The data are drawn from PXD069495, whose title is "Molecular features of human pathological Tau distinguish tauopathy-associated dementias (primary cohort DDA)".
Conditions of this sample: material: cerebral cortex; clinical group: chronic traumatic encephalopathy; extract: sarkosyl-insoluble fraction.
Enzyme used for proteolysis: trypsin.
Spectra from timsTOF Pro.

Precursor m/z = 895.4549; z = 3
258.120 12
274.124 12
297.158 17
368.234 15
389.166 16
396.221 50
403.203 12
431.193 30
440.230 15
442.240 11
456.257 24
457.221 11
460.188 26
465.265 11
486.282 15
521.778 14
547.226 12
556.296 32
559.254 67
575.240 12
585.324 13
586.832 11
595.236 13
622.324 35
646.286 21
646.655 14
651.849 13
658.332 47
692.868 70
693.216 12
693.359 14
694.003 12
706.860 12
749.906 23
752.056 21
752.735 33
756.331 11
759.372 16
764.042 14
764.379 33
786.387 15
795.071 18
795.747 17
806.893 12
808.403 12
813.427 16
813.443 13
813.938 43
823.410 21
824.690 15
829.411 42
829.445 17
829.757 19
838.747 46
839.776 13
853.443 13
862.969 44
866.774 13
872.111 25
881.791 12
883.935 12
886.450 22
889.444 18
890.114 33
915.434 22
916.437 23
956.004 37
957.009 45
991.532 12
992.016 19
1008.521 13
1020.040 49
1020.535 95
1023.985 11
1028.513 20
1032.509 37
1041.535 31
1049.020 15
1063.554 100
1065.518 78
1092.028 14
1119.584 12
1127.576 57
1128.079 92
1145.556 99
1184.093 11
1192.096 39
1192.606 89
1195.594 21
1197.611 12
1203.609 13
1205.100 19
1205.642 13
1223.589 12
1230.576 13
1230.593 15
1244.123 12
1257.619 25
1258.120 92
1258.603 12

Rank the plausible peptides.
AVMEQSGAWVQLSQKPDGINLQER
Estimated confidence: 0.99

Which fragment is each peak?
829.445 [y7], 1041.535 [y9], 585.324 [y10²⁺], 692.868 [y12²⁺], 813.427 [y14²⁺], 862.969 [y15²⁺], 956.004 [y16²⁺], 991.532 [y17²⁺], 1020.040 [y18²⁺], 1063.554 [y19²⁺], 1127.576 [y20²⁺], 1192.096 [y21²⁺], 795.071 [y21³⁺], 1257.619 [y22²⁺], 838.747 [y22³⁺], 431.193 [b4], 559.254 [b5], 646.286 [b6], 756.331 [b8-H2O], 403.203 [a4], 889.444 [precursor-H2O³⁺], 1020.535 [y18²⁺ iso1], 1128.079 [y20²⁺ iso1], 1192.606 [y21²⁺ iso1]